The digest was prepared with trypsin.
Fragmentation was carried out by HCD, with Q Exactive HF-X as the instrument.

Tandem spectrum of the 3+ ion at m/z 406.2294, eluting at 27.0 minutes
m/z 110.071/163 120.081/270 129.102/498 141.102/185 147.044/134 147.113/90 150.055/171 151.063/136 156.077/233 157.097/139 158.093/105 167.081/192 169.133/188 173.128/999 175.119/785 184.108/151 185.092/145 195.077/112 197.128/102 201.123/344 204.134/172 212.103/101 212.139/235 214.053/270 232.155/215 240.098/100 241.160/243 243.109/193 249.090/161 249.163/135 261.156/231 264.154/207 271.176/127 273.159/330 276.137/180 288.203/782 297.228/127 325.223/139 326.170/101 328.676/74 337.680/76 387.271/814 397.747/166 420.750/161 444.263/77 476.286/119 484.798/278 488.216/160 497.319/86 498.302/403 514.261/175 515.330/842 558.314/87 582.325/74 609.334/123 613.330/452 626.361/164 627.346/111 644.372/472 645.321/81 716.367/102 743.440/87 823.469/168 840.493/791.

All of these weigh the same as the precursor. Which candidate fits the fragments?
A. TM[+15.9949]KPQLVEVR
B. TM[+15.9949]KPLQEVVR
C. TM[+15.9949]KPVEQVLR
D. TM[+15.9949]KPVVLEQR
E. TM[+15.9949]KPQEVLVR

TM[+15.9949]KPVEQVLR (C). Matched b and y ions: 7 for A, 7 for B, 11 for C, 9 for D and 8 for E.

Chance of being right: 99%
Annotated peaks:
- y1 +R, 175.12
- y2 +L, 288.20
- y3 +V, 387.27
- y4 +Q, 515.33
- y5 +E, 644.37
- y6 +V, 743.44
- y7 +P, 840.49
- y7++, 420.75
- y8++ +K, 484.80
- y9++ +M[+15.9949], 558.31
- b2 +TM[+15.9949], 249.09
- y1-NH3, 158.09
- y2-NH3, 271.18
- y4-H2O, 497.32
- y4-NH3, 498.30
- y5-H2O, 626.36
- y5-NH3, 627.35
- y7-NH3, 823.47
- y8-NH3++, 476.29
- b2-CH4SO, 185.09
- PV-CO internal, 169.13
- PV internal, 197.13
- M[+15.9949]K internal, 276.14
- KPV internal, 325.22
- PVE internal, 326.17